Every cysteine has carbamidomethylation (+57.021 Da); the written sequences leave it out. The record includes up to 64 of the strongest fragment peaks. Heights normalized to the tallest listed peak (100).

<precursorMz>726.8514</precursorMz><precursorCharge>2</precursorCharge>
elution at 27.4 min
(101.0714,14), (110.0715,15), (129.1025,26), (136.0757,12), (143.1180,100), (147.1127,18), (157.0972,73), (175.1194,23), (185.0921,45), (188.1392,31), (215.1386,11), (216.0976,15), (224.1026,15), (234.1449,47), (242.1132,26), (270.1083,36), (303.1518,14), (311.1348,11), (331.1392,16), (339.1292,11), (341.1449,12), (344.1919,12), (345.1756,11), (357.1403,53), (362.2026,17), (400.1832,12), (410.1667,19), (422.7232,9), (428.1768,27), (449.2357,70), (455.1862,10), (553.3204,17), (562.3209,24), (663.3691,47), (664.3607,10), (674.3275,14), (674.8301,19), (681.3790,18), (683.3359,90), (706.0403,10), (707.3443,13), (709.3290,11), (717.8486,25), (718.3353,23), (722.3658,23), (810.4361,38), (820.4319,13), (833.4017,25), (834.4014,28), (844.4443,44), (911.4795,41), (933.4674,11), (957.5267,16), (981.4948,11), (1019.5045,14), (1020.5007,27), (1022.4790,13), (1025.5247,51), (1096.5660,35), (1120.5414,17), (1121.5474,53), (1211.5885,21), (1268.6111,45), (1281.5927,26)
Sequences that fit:
* SPGDANTFTLSQSK	0.99
Monoisotopic mass: 1451.6892 Da
Matched intensity: 62%
Bond coverage: 13 of 13
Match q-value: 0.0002
From protein: Aminopeptidase (PSYICH_LOCUS6241, A0A9P0CUU5)
Position in protein: 565-578
Peak assignments:
683.3359: y13^2
157.0972: a2
449.2357: y4
357.1403: b4
1025.5247: y9
234.1449: y2
663.3691: y6
185.0921: b2
1268.6111: y12
911.4795: y8
810.4361: y7
270.1083: internal-PGD
1096.5660: y10
428.1768: b5
129.1025: y1-18
242.1132: b3
717.8486: precursor-18^2
562.3209: y5
718.3353: precursor-17^2
1211.5885: y11
674.8301: y13-18^2 isotope
410.1667: b5-18
147.1127: y1
362.2026: y3
216.0976: internal-NT
224.1026: b3-18
101.0714: immonium Q
674.3275: y13-18^2
344.1919: y3-18
400.1832: a5
341.1449: internal-PGDA
345.1756: y3-17
215.1386: internal-TL
339.1292: b4-18
455.1862: internal-PGDAN
Likely also present: ELAHQQIM[+15.9949]QQIYQHQLR (3+, m/z 727.37): y1 175.1194, y4 553.3204, y5 681.3790, b6 707.3443, b7 820.4319, y6 844.4443, y7 957.5267

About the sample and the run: The sample was sourced from Psylliodes chrysocephalus. The sample: material: whole body, adult females (pool of 4). Enzyme: trypsin. Spectra were recorded on Q Exactive using HCD fragmentation.